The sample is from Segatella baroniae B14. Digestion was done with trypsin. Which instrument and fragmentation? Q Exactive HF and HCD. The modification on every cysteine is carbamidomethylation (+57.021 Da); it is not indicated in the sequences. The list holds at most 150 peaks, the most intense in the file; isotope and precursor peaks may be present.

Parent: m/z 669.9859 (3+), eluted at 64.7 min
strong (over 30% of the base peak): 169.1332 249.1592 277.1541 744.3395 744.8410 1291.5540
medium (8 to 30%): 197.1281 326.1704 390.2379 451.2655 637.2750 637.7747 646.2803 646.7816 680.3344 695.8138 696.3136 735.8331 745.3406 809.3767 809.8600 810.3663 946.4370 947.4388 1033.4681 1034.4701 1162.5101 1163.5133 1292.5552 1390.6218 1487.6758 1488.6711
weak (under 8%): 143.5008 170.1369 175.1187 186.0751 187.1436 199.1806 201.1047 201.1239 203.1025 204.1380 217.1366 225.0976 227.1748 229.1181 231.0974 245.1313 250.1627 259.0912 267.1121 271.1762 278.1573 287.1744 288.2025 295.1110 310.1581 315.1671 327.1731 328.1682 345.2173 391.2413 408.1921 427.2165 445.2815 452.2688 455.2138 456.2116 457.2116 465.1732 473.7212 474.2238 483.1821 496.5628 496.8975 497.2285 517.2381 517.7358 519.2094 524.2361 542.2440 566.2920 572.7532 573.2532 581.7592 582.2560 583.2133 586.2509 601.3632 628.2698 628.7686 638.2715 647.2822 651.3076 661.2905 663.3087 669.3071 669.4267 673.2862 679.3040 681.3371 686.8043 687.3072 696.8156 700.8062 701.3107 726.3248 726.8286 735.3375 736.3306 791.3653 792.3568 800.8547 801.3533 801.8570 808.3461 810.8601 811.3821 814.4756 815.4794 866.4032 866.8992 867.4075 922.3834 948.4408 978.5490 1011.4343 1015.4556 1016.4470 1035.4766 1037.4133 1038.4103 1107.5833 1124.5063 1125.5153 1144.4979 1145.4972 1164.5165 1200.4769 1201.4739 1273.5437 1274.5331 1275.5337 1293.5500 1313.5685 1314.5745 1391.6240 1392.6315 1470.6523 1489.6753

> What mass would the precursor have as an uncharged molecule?
By the relation M = (m/z − 1.00728) × 3, M is 2006.936 Da.

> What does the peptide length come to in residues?
16 residues.

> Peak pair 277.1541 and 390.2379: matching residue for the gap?
The observed gap, 113.0838, agrees with the residue mass of leucine or isoleucine (L/I), 113.0841.

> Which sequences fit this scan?
YLLMPVEESHENDYIR
How sure: almost certain
Could also be: none in contention

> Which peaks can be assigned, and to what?
175.12  y1
288.20  y2
451.27  y3
566.29  y4
680.33  y5
809.38  y6
946.44  y7
473.72  y7^2
1033.47  y8
517.24  y8^2
1162.51  y9
581.76  y9^2
1291.55  y10
646.28  y10^2
1390.62  y11
695.81  y11^2
1487.68  y12
744.34  y12^2
809.86  y13^2
866.40  y14^2
277.15  b2
390.24  b3
271.18  y2-NH3
663.31  y5-NH3
791.37  y6-H2O
792.36  y6-NH3
1015.46  y8-H2O
1144.50  y9-H2O
572.75  y9-H2O^2
1273.54  y10-H2O
637.28  y10-H2O^2
686.80  y11-H2O^2
1470.65  y12-NH3
735.34  y12-H2O^2
735.83  y12-NH3^2
800.85  y13-H2O^2
801.35  y13-NH3^2
249.16  a2
169.13  int PV-CO
197.13  int PV
199.18  int LL-CO
201.12  int VE-CO
217.14  int LM-CO
225.10  int SH
227.17  int LL
229.12  int VE
231.10  int EE-CO
245.13  int LM
259.09  int EE
326.17  int PVE
328.17  int MPV
455.21  int PVEE
457.21  int MPVE
483.18  int EESH
542.24  int PVEES
679.30  int PVEESH
170.14  int PV-CO isotope
250.16  a2 isotope
278.16  b2 isotope
327.17  int PVE isotope
391.24  b3 isotope
452.27  y3 isotope
474.22  y7^2 isotope
517.74  y8^2 isotope
573.25  y9-H2O^2 isotope
582.26  y9^2 isotope
637.77  y10-H2O^2 isotope
638.27  y10-H2O^2 2nd isotope
646.78  y10^2 isotope
647.28  y10^2 2nd isotope
681.34  y5 isotope
687.31  y11-H2O^2 isotope
696.31  y11^2 isotope
696.82  y11^2 2nd isotope
736.33  y12-NH3^2 isotope
744.84  y12^2 isotope
745.34  y12^2 2nd isotope
801.86  y13-NH3^2 isotope
810.37  y13^2 isotope
866.90  y14^2 isotope
867.41  y14^2 2nd isotope
947.44  y7 isotope
948.44  y7 2nd isotope
1034.47  y8 isotope
1035.48  y8 2nd isotope
1145.50  y9-H2O isotope
1163.51  y9 isotope
1164.52  y9 2nd isotope
1292.56  y10 isotope
1293.55  y10 2nd isotope
1391.62  y11 isotope
1392.63  y11 2nd isotope
1488.67  y12 isotope
1489.68  y12 2nd isotope

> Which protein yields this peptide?
Fructan beta-(2,6)-fructosidase (sacC, D8DUL1), residues 43 to 58.

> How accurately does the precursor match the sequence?
The m/z calculates to 669.9875, so the error is -2.4 ppm.

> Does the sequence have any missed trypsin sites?
None present.